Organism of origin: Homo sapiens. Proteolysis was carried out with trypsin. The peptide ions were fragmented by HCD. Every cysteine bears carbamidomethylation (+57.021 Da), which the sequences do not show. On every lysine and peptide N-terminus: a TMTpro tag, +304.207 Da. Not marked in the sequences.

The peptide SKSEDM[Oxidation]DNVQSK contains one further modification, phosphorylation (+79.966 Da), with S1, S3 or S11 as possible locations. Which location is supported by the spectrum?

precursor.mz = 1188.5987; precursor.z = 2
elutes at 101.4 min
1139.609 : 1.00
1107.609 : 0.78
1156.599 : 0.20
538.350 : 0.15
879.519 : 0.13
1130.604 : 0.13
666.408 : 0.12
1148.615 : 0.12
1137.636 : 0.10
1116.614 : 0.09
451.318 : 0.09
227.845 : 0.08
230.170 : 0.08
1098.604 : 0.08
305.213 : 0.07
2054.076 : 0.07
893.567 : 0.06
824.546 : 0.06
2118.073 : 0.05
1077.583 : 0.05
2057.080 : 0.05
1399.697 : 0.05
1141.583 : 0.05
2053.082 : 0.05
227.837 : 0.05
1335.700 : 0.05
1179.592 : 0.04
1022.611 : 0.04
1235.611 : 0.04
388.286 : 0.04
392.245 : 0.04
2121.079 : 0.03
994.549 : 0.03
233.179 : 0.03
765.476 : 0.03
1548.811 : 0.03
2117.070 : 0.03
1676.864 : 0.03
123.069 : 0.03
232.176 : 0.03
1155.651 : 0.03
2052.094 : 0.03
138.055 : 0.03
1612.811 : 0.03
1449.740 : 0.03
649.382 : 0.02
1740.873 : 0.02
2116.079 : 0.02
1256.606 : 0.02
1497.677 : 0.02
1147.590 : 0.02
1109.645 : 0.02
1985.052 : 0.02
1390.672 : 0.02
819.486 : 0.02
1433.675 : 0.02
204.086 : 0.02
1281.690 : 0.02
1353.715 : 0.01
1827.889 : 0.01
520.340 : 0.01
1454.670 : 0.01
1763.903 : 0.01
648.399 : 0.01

The site of modification is S3; the peptide is SKS[Phospho]EDM[Oxidation]DNVQSK. The evidence from b(1) at 392.245 and b(2) at 824.546 fits S3 and not S1. A fit to y(2) at 538.350, y(3) at 666.408 and y(5) at 879.519 is obtained with S3 and not with S11.

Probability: 0.99
Assigned peaks: precursor-H3PO4²⁺ 1139.609 | precursor-CH4SO²⁺ 1156.599 | y(2) 538.350 | y(5) 879.519 | y(3) 666.408 | b(5)-H3PO4 1137.636 | y(1) 451.318 | cleaved tag 305.213 | b(3)-H3PO4 893.567 | b(2) 824.546 | y(7)-CH4SO 1077.583 | b(7)-H3PO4 1399.697 | y(7) 1141.583 | precursor-H2O²⁺ 1179.592 | b(4)-H3PO4 1022.611 | b(5) 1235.611 | b(1) 392.245 | y(6) 994.549 | y(4) 765.476 | b(9)-H3PO4 1612.811 | y(3)-NH3 649.382 | b(10)-H3PO4 1740.873 | y(8) 1256.606 | b(7) 1497.677 | b(7)-CH4SO 1433.675 | b(11)-H3PO4 1827.889 | y(2)-H2O 520.340 | y(10)-H3PO4 1454.670 | y(3)-H2O 648.399